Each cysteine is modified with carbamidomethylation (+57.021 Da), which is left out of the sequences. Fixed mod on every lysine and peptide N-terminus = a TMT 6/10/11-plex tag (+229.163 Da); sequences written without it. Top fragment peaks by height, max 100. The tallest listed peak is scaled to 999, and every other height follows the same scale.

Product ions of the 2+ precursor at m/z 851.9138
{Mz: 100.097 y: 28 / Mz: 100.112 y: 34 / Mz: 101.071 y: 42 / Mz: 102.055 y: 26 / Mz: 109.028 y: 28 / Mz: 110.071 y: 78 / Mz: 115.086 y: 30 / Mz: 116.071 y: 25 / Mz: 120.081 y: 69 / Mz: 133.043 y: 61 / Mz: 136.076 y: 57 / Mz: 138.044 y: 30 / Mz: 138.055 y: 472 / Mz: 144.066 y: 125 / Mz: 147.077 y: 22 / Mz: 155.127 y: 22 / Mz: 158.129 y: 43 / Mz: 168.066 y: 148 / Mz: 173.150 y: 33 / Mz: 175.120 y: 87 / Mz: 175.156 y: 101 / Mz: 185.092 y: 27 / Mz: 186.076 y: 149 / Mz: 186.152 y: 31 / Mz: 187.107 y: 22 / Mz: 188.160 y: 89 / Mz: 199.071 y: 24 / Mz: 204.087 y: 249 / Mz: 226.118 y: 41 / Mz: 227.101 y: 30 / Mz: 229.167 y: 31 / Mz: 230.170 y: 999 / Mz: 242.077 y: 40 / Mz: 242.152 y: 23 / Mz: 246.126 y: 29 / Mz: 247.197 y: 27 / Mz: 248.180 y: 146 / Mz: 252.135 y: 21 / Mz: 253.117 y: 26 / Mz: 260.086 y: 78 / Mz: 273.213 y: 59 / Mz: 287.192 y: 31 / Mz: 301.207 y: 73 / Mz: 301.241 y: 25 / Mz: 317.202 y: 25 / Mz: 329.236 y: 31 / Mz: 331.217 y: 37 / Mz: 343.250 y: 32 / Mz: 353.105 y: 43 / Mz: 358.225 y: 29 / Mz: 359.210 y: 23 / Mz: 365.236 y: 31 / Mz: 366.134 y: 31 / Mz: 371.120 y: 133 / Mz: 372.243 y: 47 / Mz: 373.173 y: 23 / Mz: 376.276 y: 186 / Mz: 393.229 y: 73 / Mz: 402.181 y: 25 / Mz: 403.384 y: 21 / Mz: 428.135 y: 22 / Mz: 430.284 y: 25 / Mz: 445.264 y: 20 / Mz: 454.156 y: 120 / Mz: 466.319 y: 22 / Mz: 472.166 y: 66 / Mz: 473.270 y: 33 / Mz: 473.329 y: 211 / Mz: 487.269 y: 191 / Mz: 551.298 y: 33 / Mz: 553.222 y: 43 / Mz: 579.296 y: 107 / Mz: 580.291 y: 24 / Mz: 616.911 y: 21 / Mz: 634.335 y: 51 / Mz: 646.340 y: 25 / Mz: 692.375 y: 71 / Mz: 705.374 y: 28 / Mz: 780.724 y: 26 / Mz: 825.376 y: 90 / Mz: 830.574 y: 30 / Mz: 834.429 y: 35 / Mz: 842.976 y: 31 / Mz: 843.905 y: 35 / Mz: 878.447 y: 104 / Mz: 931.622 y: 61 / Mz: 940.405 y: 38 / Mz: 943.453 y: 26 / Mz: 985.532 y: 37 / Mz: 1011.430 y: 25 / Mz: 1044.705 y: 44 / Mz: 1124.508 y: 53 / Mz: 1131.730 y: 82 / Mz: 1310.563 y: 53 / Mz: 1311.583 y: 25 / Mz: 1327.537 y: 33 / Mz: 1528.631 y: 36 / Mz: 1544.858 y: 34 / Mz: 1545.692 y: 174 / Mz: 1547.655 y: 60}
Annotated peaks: y1 at 376.276, y4 at 825.376, y5 at 940.405, y6 at 1011.430, y7 at 1124.508, y9 at 1310.563, b1 at 393.229, b3 at 579.296, b4 at 692.375, b6 at 878.447, b9 at 1327.537, a1 at 365.236, a3 at 551.298, Imm-E at 102.055, Imm-C(cam) at 133.043, Imm-Y at 136.076, whole tag at 230.170
Candidate peptides:
- YGELADCCEK [0.75]
Measured neutral mass: 1701.813 Da

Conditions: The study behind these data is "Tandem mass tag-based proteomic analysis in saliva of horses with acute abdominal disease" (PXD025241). The sample material stems from Equus caballus. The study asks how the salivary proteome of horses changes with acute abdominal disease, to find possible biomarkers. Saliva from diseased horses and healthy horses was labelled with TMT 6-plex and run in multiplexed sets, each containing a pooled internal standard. Sample conditions: material: saliva; mixed conditions: acute abdominal disease and healthy horses with pooled internal standard. Proteins were subjected to digestion with trypsin. The mass spectrometer was Q Exactive Plus.